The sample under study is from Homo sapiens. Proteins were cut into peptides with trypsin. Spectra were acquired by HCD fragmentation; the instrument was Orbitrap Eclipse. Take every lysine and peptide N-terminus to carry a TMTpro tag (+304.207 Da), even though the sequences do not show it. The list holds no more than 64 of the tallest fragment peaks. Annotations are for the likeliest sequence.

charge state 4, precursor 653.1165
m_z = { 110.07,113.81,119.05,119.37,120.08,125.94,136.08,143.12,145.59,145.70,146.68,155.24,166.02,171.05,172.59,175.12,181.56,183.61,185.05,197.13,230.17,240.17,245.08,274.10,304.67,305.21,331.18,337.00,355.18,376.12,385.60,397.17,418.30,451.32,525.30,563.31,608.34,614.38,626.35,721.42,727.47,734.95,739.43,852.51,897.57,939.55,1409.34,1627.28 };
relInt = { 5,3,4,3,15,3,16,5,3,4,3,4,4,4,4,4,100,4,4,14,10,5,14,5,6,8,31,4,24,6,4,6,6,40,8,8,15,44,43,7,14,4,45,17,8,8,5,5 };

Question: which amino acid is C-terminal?
Residue: lysine (K).

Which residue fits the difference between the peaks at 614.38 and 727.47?
Spacing 113.09 -> leucine or isoleucine (L/I), residue mass 113.08.

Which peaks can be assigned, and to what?
mz,ion
451.32,y1
614.38,y2
727.47,y3
897.57,y5
525.30,b2
626.35,b3
739.43,b4
852.51,b5
939.55,b6
608.34,b3-H2O
721.42,b4-H2O
245.08,internal-DE
274.10,internal-SEG
376.12,internal-DEM
136.08,imm. Y
305.21,cleaved tag

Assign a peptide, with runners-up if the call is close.
GYTLLSEGIDEMVGIIYK - very strong, 99%

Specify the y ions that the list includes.
y1, y2, y3 and y5.

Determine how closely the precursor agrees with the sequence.
The calculated value is m/z 653.1153, and the resulting error is +1.9 ppm.

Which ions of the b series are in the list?
b2, b3, b4, b5 and b6.

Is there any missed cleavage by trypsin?
No, none.